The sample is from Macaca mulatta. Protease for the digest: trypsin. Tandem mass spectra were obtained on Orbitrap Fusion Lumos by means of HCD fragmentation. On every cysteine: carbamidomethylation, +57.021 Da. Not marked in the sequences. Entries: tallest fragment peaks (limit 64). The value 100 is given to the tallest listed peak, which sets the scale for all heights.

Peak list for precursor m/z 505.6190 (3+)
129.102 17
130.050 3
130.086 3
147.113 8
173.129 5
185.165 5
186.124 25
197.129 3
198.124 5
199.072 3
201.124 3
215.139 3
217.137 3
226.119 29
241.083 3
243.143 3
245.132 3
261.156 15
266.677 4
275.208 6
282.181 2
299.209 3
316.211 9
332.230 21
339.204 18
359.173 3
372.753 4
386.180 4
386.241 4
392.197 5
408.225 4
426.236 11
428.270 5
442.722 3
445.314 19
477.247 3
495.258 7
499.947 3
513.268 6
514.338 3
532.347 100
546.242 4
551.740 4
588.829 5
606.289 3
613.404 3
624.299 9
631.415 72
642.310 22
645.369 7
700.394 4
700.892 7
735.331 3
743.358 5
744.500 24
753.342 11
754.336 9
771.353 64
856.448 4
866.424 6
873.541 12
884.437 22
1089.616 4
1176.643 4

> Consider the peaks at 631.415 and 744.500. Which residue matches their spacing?
The step is 113.085; leucine or isoleucine (L/I) has residue mass 113.084 and matches it.

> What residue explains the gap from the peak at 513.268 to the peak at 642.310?
gap=129.042; residue=glutamate (E); residue mass=129.043

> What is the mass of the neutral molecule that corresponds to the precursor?
The value is 1513.835 Da, the product of (m/z − 1.00728) and 3.

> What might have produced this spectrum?
PQLSSEELVSLGKK (secure, 99%)

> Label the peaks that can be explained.
532.347 (y5), 631.415 (y6), 771.353 (b7), 226.119 (b2), 186.124 (internal-GK), 744.500 (y7), 884.437 (b8), 642.310 (b6), 332.230 (y3), 445.314 (y4), 339.204 (b3), 129.102 (y1-H2O), 873.541 (y8), 753.342 (b7-H2O), 426.236 (b4), 624.299 (b6-H2O), 316.211 (y6++), 147.113 (y1), 495.258 (b5-H2O), 700.892 (y13-NH3++), 645.369 (y12++), 866.424 (b8-H2O), 513.268 (b5), 275.208 (y2), 198.124 (a2), 428.270 (y8-H2O++), 743.358 (a7), 173.129 (internal-LS-CO), 588.829 (y11++), 372.753 (y7++), 1176.643 (y11), 856.448 (a8), 266.677 (y5++), 700.394 (y13-H2O++), 386.241 (internal-SLGK), 408.225 (b4-H2O), 1089.616 (y10), 299.209 (internal-LGK), 130.086 (y1-NH3), 514.338 (y5-H2O), 613.404 (y6-H2O), 201.124 (internal-LS), 499.947 (precursor-NH3+++)

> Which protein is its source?
Afamin (AFM, A0A5F7ZHW4), residues 440 to 453 (other genes whose proteins hold it: 1).